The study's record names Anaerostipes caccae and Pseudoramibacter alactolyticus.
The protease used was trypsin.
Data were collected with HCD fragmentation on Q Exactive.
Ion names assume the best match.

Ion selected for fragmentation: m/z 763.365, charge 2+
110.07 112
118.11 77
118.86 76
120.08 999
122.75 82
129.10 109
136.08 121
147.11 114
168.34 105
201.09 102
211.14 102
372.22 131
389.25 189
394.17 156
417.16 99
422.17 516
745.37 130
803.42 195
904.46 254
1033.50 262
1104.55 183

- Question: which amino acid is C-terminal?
  Lysine [K].

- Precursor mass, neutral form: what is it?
  Neutral mass = 2 × (m/z − 1.00728) = 1524.715 Da.

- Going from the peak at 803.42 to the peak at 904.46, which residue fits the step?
  The gap is 101.04, which matches threonine (T), residue mass 101.05.

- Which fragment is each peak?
  y(1) at 147.11; y(3) at 389.25; y(7) at 803.42; y(8) at 904.46; y(9) at 1033.50; y(10) at 1104.55; b(3) at 422.17; y(1)-18 at 129.10; y(3)-17 at 372.22; a(3) at 394.17; internal-AE at 201.09; internal-AETD at 417.16; imm. F at 120.08; imm. Y at 136.08

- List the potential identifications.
  [-17.0265]-QYFAETDEAVNKK
P(correct): 99%
Could also be: n/a